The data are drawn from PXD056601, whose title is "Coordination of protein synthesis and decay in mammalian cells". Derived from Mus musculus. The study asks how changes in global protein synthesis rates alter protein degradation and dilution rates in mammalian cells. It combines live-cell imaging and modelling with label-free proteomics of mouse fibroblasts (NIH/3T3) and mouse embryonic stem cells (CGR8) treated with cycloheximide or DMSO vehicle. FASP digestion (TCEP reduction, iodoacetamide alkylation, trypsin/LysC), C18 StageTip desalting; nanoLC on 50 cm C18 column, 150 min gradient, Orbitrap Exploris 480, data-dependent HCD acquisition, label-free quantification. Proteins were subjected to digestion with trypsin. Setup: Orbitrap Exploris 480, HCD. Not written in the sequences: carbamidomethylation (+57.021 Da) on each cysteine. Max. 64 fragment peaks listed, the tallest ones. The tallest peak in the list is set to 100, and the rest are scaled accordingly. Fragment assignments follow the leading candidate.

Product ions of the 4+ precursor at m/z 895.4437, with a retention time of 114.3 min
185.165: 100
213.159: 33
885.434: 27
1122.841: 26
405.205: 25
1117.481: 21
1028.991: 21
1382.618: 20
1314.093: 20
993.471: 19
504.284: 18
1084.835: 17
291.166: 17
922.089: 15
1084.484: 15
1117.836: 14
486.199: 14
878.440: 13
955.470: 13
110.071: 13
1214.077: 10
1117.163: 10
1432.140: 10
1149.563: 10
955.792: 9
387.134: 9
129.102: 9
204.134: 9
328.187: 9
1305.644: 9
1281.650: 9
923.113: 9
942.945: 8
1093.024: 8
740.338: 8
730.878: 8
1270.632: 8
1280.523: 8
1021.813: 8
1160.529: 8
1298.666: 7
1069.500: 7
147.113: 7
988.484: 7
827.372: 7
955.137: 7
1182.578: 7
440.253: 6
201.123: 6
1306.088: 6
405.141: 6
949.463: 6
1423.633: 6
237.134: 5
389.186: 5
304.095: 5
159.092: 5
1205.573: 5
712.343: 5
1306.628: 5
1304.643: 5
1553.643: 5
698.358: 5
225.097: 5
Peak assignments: 147.11 is y1 +K | 204.13 is y2 +G | 291.17 is y3 +S | 405.21 is y4 +N | 504.28 is y5 +V | 878.44 is y8 +CTI | 993.47 is y9 +D | 1304.64 is y12 +PLT | 730.88 is y13^2 +R | 885.43 is y16^2 +GHD | 942.95 is y17^2 +D | 1028.99 is y19^2 +AT | 1093.02 is y20^2 +Q | 1149.56 is y21^2 +L | 1214.08 is y22^2 +E | 1270.63 is y23^2 +I | 955.14 is y26^3 +VHS | 213.16 is b2 +VL | 328.19 is b3 +D | 1281.65 is b12 | 129.10 is y1-H2O | 1205.57 is y22-NH3^2 | 698.36 is b7-H2O | 185.17 is a2 | 201.12 is TV internal | 225.10 is HS internal | 237.13 is VH internal | 304.10 is DGM internal | 389.19 is GMTV internal | 405.14 is DGMT internal | 110.07 is imm(H) | 955.47 is y26^3+i
Hits:
- VLDGMTVVHSIELQATDGHDRPLTDCTIVNSGK | 99%
Molecular formula: C150H248N44O53S2
Calculated monoisotopic mass: 3577.7505 Da
Precursor mass error: -1.3 ppm
Bond coverage: 19 of 32
Species: Mus musculus
Residues whose order the peaks leave open: V1-L2, G4-V7, V8-S10, A15-T16, G18-D20, P22-T24, C26-I28